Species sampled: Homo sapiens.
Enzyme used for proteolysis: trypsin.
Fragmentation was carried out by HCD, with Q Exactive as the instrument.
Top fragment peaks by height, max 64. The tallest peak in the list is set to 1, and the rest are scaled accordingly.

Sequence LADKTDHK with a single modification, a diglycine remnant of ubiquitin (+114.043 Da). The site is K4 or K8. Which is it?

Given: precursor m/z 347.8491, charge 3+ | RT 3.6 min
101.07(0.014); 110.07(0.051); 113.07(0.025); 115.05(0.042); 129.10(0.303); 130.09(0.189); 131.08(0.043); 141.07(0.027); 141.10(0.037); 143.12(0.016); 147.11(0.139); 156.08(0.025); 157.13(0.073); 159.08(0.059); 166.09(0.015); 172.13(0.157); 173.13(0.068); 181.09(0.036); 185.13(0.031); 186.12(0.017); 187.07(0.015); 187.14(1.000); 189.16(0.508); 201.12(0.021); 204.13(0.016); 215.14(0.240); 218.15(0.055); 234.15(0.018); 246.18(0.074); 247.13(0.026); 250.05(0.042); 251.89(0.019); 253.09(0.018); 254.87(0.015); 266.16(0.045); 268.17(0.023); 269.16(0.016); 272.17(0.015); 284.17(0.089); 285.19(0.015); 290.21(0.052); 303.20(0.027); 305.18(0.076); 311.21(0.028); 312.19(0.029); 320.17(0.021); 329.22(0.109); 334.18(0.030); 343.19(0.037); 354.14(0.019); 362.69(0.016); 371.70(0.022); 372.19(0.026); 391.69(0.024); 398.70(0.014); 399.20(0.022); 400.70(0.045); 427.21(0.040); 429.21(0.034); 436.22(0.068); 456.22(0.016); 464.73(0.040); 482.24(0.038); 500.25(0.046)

The answer is K4, corresponding to LADK(gg)TDHK. A fit to y1 at 147.11, y2 at 284.17 and y4 at 500.25 is obtained with K4 and not with K8.

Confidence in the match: confident
Identified fragments:
imm(H): 110.07
y1-H2O: 129.10
y1-NH3: 130.09
y1: 147.11
a2: 157.13
b2: 185.13
y2-H2O: 266.16
y2: 284.17
y5-H2O²⁺: 362.69
y5²⁺: 371.70
y3: 399.20
y6²⁺: 429.21
y7²⁺: 464.73
y4-H2O: 482.24
y4: 500.25